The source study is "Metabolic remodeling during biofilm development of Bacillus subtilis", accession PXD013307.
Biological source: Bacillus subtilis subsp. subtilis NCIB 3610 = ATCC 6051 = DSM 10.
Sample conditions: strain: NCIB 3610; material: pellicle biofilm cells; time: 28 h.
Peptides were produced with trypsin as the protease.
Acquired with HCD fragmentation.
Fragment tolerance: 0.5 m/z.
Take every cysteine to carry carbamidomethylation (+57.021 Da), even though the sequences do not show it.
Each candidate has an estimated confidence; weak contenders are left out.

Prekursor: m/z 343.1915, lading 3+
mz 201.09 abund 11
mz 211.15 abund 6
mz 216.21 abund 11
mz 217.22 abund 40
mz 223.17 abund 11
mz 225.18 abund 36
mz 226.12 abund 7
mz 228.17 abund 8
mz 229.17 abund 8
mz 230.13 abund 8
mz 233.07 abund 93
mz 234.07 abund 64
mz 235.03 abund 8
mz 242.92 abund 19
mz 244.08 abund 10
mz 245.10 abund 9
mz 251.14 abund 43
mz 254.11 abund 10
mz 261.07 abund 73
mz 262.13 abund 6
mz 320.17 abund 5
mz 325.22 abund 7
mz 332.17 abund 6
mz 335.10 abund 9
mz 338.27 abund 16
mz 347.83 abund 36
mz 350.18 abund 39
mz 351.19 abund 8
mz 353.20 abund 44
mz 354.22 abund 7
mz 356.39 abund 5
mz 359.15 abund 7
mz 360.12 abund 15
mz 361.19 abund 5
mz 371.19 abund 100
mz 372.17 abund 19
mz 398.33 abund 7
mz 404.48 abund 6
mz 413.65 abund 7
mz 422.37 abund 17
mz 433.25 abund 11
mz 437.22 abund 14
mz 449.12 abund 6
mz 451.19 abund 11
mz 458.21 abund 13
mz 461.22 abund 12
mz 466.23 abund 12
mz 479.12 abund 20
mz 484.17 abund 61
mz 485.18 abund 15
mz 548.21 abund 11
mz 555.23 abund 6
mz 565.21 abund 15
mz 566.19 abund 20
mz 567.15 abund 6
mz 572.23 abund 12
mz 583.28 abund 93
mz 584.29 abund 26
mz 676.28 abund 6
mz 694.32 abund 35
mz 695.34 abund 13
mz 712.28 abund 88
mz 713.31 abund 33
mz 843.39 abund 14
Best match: ALMEVLHSK 99%
Formula: C45H78N12O13S
Mass error: -0.5 ppm
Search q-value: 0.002
Neutral mass: 1026.553 Da
Order taken from the database: A1-L2, S8-K9
Peak identities: 234.07 -> y2 | 371.19 -> y3 | 484.17 -> y4 | 242.92 -> y4++ | 583.28 -> y5 | 712.28 -> y6 | 843.39 -> y7 | 422.37 -> y7++ | 223.17 -> b4++ | 466.23 -> y4-H2O | 320.17 -> b6-H2O++ | 372.17 -> y3 isotope | 485.18 -> y4 isotope | 584.29 -> y5 isotope | 713.31 -> y6 isotope